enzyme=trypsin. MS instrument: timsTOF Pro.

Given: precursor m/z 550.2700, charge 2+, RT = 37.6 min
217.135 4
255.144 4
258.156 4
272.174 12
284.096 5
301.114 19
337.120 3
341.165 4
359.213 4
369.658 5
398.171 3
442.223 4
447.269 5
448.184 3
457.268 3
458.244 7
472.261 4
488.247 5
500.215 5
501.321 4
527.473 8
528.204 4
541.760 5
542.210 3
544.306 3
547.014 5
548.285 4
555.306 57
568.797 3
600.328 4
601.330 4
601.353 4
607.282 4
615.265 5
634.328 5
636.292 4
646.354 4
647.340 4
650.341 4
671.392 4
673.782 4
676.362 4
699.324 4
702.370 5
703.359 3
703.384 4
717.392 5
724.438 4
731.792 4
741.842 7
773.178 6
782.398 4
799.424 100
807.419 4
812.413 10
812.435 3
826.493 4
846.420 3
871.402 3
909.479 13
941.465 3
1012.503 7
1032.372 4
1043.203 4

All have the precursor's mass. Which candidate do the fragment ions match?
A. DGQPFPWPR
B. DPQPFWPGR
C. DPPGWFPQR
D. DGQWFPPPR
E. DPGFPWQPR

A
The matched b and y ions number 7 for A, 0 for B, 0 for C, 3 for D and 1 for E.

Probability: 0.99
Explained peaks: 255.14 [y2-NH3], 272.17 [y2], 301.11 [b3], 398.17 [b4], 458.24 [y3], 528.20 [b5-NH3], 541.76 [p-NH3++], 555.31 [y4], 702.37 [y5], 782.40 [y6-NH3], 799.42 [y6]